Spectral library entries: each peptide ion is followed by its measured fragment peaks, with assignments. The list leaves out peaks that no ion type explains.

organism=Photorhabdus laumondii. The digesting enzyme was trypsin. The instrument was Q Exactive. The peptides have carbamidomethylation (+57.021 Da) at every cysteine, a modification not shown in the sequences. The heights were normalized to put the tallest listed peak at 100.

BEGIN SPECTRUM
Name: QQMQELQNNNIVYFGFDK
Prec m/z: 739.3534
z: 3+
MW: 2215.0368
M/Z                    relative abundance (%) assignment
--------------------------------------------------------------------
229.094                10                     int. NN
239.114                6                      b2-18
240.098                23                     b2-17
242.150                5                      int. LQ
257.124                15                     b2
258.108                11                     int. QE
260.106                14                     int. QM
262.140                19                     y2
343.137                8                      int. NNN
353.182                4                      int. QEL-18
368.160                6                      int. YFG
370.155                6                      b3-18
371.139                15                     b3-17
371.192                5                      int. QEL
388.164                16                     b3
389.147                9                      int. MQE
409.208                11                     y3
456.223                4                      int. NNNI
466.230                40                     y4
467.188                5                      int. FGFD
471.196                5                      int. QNNN
498.212                9                      b4-18
499.194                12                     b4-17
516.225                9                      b4
613.298                46                     y5
627.254                18                     b5-18
628.242                27                     b5-17
645.266                29                     b5
758.350                17                     b6
776.361                80                     y6
868.398                9                      b7-18
869.389                6                      b7-17
875.430                100                    y7
886.412                11                     b7
988.515                23                     y8
1085.524               4                      y9-17
1102.557               13                     y9
1211.511               5                      b10-17
1216.604               4                      y10
1217.591               6                      y10 13C
1313.622               5                      y11-17
1314.608               4                      y11-17 13C
1330.638               6                      y11
1331.638               8                      y11 13C
END SPECTRUM
Est. probability: 0.99